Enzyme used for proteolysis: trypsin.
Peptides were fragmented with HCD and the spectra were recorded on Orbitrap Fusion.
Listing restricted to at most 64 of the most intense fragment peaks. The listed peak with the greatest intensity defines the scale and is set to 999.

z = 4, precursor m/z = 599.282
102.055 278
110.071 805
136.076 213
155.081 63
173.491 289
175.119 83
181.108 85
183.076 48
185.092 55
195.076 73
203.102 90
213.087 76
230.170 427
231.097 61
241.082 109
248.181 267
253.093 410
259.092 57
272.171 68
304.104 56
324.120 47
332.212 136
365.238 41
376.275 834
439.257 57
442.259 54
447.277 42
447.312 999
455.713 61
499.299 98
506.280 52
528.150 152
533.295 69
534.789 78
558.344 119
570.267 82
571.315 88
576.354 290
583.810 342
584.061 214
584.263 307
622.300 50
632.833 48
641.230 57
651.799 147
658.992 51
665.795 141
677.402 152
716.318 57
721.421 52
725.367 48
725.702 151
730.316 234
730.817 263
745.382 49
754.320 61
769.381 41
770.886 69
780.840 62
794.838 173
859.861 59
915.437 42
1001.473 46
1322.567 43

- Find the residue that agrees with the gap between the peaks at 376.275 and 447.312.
  Delta = 71.037; match: alanine (A) (residue mass 71.037).

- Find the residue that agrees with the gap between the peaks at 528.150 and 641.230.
  A gap of 113.080 fits leucine or isoleucine (L/I), residue mass 113.084.

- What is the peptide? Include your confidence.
  HDC(cam)DLLREQYEEETEAK(tmt) - 99%

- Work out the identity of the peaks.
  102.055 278 imm E
110.071 805 imm H
136.076 213 imm Y
155.081 63 n/a
173.491 289 n/a
175.119 83 n/a
181.108 85 n/a
183.076 48 n/a
185.092 55 n/a
195.076 73 n/a
203.102 90 int. ET-CO
213.087 76 int. ET-H2O
230.170 427 tag ion
231.097 61 int. ET
241.082 109 int. EE-H2O
248.181 267 n/a
253.093 410 b2
259.092 57 int. EE
272.171 68 n/a
304.104 56 n/a
324.120 47 n/a
332.212 136 n/a
365.238 41 n/a
376.275 834 y1
439.257 57 n/a
442.259 54 n/a
447.277 42 n/a
447.312 999 y2
455.713 61 b7++
499.299 98 n/a
506.280 52 n/a
528.150 152 b4
533.295 69 n/a
534.789 78 n/a
558.344 119 y3-H2O
570.267 82 n/a
571.315 88 n/a
576.354 290 y3
583.810 342 n/a
584.061 214 n/a
584.263 307 b9++
622.300 50 n/a
632.833 48 n/a
641.230 57 b5
651.799 147 n/a
658.992 51 n/a
665.795 141 b10++
677.402 152 y4
716.318 57 n/a
721.421 52 n/a
725.367 48 n/a
725.702 151 n/a
730.316 234 b11++
730.817 263 b11++ M+1
745.382 49 n/a
754.320 61 b6
769.381 41 n/a
770.886 69 n/a
780.840 62 n/a
794.838 173 b12++
859.861 59 n/a
915.437 42 n/a
1001.473 46 n/a
1322.567 43 n/a